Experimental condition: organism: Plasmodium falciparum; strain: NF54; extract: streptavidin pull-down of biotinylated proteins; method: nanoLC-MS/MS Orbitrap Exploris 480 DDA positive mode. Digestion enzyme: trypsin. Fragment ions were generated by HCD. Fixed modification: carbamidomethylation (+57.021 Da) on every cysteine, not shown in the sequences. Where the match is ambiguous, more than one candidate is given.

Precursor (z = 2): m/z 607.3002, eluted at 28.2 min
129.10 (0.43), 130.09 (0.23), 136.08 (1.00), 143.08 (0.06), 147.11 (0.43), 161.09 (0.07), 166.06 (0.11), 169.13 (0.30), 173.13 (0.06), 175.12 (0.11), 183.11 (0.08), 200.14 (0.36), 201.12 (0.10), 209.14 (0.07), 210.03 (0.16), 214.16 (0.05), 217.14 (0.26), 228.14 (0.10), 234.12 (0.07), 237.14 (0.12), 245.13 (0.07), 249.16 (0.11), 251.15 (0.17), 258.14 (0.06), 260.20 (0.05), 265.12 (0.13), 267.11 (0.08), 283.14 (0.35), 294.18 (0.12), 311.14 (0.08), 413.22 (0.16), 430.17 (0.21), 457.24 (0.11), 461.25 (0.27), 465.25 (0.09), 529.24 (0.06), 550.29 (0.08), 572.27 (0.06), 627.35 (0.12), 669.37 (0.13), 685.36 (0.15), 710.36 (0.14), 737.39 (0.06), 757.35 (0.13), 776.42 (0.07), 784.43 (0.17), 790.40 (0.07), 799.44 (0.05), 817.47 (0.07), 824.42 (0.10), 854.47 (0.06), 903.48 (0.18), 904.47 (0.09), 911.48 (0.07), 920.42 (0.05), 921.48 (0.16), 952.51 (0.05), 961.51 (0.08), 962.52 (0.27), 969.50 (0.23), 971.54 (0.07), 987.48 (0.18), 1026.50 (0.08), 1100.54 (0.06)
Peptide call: YEHVLDYFK, firm, 99%
Calculated monoisotopic mass: 1212.5815 Da
Error: +3.6 ppm
Explained intensity: 43%
Cleavages seen: 7 of 8
Neutral mass: 1212.586 Da
Order taken from the database: Y1-E2
Ion assignments: 147.11 y1, 294.18 y2, 457.24 y3, 572.27 y4, 685.36 y5, 784.43 y6, 921.48 y7, 461.25 y7^2, 430.17 b3, 529.24 b4, 757.35 b6, 920.42 b7, 129.10 y1-H2O, 130.09 y1-NH3, 903.48 y7-H2O, 265.12 a2, 465.25 int HVLD, 136.08 imm(Y)